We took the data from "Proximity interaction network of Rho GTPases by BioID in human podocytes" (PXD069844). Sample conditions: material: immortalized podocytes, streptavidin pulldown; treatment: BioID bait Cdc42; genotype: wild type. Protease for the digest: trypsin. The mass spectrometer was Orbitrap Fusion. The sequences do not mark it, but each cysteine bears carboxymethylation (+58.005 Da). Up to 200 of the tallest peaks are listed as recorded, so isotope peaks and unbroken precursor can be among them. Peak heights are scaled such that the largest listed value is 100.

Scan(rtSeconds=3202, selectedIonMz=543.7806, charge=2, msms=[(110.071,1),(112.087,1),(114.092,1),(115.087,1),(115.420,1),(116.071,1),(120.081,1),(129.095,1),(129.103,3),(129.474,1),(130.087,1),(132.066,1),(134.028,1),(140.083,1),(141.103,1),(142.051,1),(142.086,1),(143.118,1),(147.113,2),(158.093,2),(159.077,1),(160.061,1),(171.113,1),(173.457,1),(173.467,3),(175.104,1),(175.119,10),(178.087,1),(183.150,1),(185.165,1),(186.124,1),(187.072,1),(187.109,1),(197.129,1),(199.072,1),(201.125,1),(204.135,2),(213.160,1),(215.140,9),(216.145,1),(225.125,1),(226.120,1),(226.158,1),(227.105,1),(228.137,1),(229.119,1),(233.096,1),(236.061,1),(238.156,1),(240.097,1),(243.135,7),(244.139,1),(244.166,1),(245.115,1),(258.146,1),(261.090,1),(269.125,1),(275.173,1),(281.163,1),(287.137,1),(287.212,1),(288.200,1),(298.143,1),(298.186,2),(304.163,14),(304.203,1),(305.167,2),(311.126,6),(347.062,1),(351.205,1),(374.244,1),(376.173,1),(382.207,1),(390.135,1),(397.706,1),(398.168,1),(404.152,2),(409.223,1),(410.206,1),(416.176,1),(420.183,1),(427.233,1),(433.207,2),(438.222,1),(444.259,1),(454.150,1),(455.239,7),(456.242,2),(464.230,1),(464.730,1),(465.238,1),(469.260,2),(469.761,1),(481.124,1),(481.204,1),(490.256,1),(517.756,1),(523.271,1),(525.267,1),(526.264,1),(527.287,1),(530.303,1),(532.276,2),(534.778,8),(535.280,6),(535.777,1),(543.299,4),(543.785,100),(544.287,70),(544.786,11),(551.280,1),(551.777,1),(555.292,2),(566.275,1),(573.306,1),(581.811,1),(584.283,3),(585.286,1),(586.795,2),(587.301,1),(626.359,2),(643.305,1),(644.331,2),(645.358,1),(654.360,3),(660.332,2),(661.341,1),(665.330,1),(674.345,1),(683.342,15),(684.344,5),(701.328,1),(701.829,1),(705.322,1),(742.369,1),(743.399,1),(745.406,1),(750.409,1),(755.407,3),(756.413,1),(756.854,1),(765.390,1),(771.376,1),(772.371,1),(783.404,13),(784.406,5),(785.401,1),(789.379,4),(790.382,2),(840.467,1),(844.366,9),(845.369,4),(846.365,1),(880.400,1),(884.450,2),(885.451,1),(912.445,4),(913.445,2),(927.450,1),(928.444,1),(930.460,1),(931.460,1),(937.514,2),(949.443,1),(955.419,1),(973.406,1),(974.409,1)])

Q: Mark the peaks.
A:
y1: 175.119
y2: 304.163
y3: 433.207
y4: 532.276
y5: 660.332
y6: 789.379
b1: 142.086
b2: 298.186
b3: 427.233
b4: 555.292
b5: 654.360
b6: 783.404
b7: 912.445
y1-NH3: 158.093
y2-NH3: 287.137
y3-NH3: 416.176
y5-NH3: 643.305
y6-H2O: 771.376
y7-NH3(2+): 464.730
b2-NH3: 281.163
b3-H2O: 409.223
b3-NH3: 410.206
b6-H2O: 765.390
a1: 114.092
a6: 755.407
a7: 884.450
p-H2O(2+): 534.778
p(2+): 543.785
immonium R-NH3: 112.087
y2 M+1: 305.167
p-H2O(2+) M+1: 535.280
p(2+) M+1: 544.287
p(2+) M+2: 544.786
y5 M+1: 661.341
a6 M+1: 756.413
b6 M+1: 784.406
y6 M+1: 790.382
a7 M+1: 885.451
b7 M+1: 913.445

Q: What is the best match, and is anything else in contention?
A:
#1 (+27.99)-LREQVEER	85%